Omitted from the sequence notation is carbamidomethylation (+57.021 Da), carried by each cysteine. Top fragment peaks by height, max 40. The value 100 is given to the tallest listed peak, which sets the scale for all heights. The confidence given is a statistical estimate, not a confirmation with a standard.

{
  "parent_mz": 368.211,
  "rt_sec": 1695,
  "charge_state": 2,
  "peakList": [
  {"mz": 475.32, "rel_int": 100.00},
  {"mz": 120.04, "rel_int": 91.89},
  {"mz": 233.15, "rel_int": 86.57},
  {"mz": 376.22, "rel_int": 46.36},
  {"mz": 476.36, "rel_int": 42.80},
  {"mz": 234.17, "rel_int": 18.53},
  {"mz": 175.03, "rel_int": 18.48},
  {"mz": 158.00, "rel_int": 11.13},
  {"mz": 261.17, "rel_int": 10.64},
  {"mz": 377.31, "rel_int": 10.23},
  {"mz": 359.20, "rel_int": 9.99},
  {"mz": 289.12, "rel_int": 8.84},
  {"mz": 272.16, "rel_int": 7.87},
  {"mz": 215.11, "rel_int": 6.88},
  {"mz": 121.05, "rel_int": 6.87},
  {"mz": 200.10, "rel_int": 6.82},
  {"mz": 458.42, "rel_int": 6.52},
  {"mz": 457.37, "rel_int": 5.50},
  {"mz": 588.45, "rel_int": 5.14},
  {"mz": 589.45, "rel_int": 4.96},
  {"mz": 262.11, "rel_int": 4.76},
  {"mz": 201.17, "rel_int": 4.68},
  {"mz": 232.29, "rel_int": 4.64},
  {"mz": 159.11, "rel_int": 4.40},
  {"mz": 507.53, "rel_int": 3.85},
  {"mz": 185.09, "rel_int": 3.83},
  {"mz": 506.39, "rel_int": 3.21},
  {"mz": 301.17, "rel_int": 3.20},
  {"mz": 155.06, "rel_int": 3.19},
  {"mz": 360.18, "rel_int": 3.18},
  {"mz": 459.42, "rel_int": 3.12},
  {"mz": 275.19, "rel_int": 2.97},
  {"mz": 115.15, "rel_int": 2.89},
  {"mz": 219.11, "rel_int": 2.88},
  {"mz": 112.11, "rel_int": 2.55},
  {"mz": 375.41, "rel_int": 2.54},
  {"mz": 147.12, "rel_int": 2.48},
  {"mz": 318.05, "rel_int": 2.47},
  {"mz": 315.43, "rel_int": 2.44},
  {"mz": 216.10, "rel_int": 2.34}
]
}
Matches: {"FIVSGGR": "secure, 99%"}
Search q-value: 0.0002
Observed mass: 734.407 Da
Order taken from the database: none
Fragment assignments: 158.00: y1-17, 175.03: y1, 215.11: y2-17, 232.29: y2, 233.15: a2, 261.17: b2, 272.16: y3-17, 289.12: y3, 376.22: y4, 377.31: y4+i, 457.37: y5-18, 475.32: y5, 476.36: y5+i, 588.45: y6

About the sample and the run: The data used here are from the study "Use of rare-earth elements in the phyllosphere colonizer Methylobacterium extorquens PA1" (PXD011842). In terms of species, the sample is from Methylorubrum extorquens PA1. Sample conditions: strain: PA1; material: bacterial cells. Enzyme: trypsin. The measurements used Orbitrap Fusion as the mass spectrometer and HCD for fragmentation. Expect fragment mass errors of up to 0.5 m/z.